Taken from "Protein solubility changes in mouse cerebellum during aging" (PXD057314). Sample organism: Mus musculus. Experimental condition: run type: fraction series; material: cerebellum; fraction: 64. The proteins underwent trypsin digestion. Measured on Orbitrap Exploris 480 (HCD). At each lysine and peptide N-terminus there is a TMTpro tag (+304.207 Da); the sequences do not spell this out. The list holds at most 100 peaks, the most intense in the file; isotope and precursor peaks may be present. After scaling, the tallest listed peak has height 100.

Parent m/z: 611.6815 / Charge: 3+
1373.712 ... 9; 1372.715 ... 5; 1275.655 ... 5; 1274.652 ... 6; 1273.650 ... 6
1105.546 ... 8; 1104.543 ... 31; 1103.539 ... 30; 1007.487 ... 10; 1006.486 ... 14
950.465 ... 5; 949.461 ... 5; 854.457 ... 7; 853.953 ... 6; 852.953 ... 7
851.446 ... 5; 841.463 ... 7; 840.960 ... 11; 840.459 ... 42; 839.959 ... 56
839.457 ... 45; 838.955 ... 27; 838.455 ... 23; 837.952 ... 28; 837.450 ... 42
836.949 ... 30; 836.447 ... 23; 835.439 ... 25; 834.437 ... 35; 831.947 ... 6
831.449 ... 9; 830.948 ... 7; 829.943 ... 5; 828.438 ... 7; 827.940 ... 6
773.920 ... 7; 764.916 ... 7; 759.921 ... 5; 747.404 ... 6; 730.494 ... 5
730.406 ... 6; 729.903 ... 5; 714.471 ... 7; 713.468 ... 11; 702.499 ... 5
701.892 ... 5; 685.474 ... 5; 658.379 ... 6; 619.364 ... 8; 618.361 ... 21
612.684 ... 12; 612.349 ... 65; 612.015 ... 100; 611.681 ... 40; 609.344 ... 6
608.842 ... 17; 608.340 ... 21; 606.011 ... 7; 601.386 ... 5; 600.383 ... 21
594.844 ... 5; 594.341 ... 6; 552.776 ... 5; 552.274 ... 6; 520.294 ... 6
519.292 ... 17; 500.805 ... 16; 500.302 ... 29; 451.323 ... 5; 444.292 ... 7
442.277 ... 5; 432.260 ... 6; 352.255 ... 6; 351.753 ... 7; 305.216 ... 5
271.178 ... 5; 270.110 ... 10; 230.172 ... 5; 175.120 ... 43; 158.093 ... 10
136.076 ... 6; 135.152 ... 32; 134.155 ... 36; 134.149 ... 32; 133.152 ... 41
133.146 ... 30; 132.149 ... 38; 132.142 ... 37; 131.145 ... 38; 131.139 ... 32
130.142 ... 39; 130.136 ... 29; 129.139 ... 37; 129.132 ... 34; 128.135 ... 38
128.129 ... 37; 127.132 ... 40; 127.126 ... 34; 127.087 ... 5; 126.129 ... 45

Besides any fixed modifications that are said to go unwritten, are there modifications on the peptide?
Modifications to report: none.

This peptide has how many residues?
15 residues long.

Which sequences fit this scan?
RVGLPGDSEVSGSLR (99%)

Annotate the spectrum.
126.129 is reporter ion; 127.126 is reporter ion; 127.132 is reporter ion; 128.129 is reporter ion; 128.135 is reporter ion; 129.132 is reporter ion; 129.139 is reporter ion; 130.136 is reporter ion; 130.142 is reporter ion; 131.139 is reporter ion; 131.145 is reporter ion; 132.142 is reporter ion; 132.149 is reporter ion; 133.146 is reporter ion; 133.152 is reporter ion; 134.149 is reporter ion; 134.155 is reporter ion; 135.152 is reporter ion; 158.093 is y1-NH3; 175.120 is y1; 270.110 is internal PGD; 271.178 is y2-NH3; 305.216 is tag ion; 432.260 is y4; 500.302 is b7++; 500.805 is b7++ M+1; 519.292 is y5; 520.294 is y5 M+1; 552.274 is y11++; 552.776 is y11++ M+1; 600.383 is b3-NH3; 601.386 is b3-NH3 M+1; 608.340 is b9++; 608.842 is b9++ M+1; 609.344 is b9++ M+2; 611.681 is prec+++; 618.361 is y6; 619.364 is y6 M+1; 702.499 is a4; 713.468 is b4-NH3; 714.471 is b4-NH3 M+1; 729.903 is b12++; 730.406 is b12++ M+1; 730.494 is b4; 747.404 is y7; 834.437 is y8; 835.439 is y8 M+1; 836.447 is y8 M+2; 949.461 is y9; 950.465 is y9 M+1; 1006.486 is y10; 1007.487 is y10 M+1; 1103.539 is y11; 1104.543 is y11 M+1; 1105.546 is y11 M+2; 1273.650 is y13; 1274.652 is y13 M+1; 1275.655 is y13 M+2; 1372.715 is y14; 1373.712 is y14 M+1